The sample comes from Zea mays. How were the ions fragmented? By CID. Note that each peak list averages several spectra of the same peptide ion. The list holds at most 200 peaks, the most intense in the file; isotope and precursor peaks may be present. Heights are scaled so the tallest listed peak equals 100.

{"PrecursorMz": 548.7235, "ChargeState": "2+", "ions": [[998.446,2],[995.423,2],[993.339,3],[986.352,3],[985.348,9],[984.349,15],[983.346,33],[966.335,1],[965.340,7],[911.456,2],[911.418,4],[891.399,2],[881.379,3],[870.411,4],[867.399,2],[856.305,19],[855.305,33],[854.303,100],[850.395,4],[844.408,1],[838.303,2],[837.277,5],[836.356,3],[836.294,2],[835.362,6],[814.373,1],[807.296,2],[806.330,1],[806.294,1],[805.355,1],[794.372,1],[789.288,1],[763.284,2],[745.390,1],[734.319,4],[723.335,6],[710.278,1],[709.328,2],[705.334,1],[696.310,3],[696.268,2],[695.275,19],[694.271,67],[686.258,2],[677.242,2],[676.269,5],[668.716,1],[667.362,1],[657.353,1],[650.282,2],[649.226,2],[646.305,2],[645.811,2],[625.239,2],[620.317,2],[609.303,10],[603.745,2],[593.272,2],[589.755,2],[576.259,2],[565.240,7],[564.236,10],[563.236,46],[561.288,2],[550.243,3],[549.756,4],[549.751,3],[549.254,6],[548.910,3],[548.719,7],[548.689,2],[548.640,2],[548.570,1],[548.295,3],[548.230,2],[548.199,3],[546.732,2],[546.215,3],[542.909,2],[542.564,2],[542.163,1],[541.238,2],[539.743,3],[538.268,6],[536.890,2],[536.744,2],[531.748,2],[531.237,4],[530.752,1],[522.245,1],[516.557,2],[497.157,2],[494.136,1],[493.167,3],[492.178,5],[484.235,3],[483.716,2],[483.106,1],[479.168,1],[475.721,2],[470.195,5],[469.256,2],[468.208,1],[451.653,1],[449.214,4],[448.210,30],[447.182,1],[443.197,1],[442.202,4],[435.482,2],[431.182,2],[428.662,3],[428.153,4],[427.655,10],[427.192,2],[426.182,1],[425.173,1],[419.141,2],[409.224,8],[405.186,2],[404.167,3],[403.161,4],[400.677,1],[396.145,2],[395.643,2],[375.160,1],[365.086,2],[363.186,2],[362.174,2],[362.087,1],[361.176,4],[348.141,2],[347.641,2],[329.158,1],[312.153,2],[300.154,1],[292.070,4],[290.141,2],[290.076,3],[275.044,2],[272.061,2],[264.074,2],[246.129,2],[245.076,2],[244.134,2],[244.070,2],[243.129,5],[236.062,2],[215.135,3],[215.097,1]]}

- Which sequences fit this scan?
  {"LEC[Carbamidomethyl]MDSADR": "99%"}

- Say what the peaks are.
  854.303  y7
694.271  y6
563.236  y5
983.346  y8
855.305  y7 iso1
448.210  y4
695.275  y6 iso1
856.305  y7 iso2
984.349  y8 iso1
564.236  y5 iso1
427.655  y7 2+
985.348  y8 iso2
965.340  y8-H2O
565.240  y5 iso2
548.719  precursor 2+
837.277  y7-NH3
243.129  b2
676.269  y6-H2O
492.178  y8 2+
292.070  int(C[Carbamidomethyl]M)
449.214  y4 iso1
403.161  b3
428.153  y7 2+ iso1
361.176  y3
215.135  a2
428.662  y7 2+ iso2
986.352  y8 iso3
290.076  int(EC[Carbamidomethyl])
546.215  y5-NH3
290.141  y2
677.242  y6-NH3
836.294  y7-H2O
419.141  y7-NH3 2+
649.226  b5
431.182  y4-NH3
696.268  y6 iso2
807.296  b7
244.134  b2 iso1
347.641  y6 2+
375.160  a3
789.288  b7-H2O
966.335  y8-H2O iso1
494.136  int(C[Carbamidomethyl]MDS)

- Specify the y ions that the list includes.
  y2, y3, y4, y5, y6, y7 and y8.

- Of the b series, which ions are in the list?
  b2, b3, b5 and b7.

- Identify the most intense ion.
  The ion observed at m/z 854.303 is y7. It represents the last 7 residues (CMDSADR), charge 1+.